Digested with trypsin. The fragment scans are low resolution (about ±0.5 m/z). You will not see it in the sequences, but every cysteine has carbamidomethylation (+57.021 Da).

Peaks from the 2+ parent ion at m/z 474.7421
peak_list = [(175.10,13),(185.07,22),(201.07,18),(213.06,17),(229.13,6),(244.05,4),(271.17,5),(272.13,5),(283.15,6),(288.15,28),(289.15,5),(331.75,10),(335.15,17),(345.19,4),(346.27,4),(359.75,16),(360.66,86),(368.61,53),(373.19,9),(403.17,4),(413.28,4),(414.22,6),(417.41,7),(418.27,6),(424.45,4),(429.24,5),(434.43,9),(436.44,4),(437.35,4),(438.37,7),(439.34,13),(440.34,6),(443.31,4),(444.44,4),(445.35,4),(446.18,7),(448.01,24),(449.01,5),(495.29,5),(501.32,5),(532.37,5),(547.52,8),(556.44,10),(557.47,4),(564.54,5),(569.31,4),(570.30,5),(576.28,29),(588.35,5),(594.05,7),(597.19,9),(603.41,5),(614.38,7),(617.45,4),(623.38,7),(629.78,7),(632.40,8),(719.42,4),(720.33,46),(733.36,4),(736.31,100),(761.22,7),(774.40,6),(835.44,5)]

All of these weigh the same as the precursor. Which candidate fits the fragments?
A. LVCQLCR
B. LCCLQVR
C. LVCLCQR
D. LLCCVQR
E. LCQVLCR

A, i.e. LVCQLCR.

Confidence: 99%
Annotated peaks: y1 (175.10); y2 (335.15); y4 (576.28); y5 (736.31); y5 2+ (368.61); y6 (835.44); b2 (213.06); b3 (373.19); b4 (501.32); b5 (614.38); b6 (774.40); a2 (185.07); a3 (345.19)